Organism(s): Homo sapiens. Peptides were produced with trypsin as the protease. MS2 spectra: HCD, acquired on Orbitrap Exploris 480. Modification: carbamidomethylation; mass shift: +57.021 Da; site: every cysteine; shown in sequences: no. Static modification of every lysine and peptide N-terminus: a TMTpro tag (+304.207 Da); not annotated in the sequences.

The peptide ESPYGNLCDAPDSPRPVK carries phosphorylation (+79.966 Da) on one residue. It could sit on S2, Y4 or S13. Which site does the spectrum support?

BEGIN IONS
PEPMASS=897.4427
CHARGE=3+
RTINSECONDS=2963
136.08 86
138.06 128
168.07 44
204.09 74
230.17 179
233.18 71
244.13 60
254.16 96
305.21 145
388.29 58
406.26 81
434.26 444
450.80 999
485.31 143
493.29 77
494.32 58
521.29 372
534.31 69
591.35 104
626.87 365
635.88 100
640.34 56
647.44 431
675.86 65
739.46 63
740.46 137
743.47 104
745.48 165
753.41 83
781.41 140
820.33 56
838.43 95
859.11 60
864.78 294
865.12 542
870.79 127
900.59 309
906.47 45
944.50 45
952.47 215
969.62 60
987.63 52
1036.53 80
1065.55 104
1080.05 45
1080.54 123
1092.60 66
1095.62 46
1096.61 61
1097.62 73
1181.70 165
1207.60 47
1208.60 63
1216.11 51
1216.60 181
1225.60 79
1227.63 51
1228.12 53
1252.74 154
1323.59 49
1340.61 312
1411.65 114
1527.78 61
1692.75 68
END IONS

Localized to S13: ESPYGNLCDAPDS(ph)PRPVK. The evidence from b4 at 781.41, b6 at 952.47 and b9 at 1340.61 fits S13 and not Y4. Judged by b2 at 521.29, b6 at 952.47 and b9 at 1340.61, the fit is to S13 and not to S2.

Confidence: high
Peak labels:
- 647.44: y3
- 900.59: y5
- 450.80: y5²⁺
- 534.31: y6²⁺
- 640.34: y8²⁺
- 675.86: y9²⁺
- 434.26: b1
- 521.29: b2
- 781.41: b4
- 838.43: b5
- 952.47: b6
- 1065.55: b7
- 1340.61: b9
- 1411.65: b10
- 969.62: y6-H3PO4
- 485.31: y6-H3PO4²⁺
- 1181.70: y8-H3PO4
- 591.35: y8-H3PO4²⁺
- 1252.74: y9-H3PO4
- 626.87: y9-H3PO4²⁺
- 1527.78: y11-H3PO4
- 906.47: y14-H3PO4²⁺
- 1036.53: y16-H3PO4²⁺
- 1080.05: y17-H3PO4²⁺
- 1323.59: b9-NH3
- 1692.75: b13-H3PO4
- 406.26: a1
- 493.29: a2
- 753.41: a4
- 864.78: p-H3PO4³⁺
- 254.16: int PR
- 136.08: immonium Y
- 305.21: tag ion
- 865.12: p-H3PO4³⁺ iso1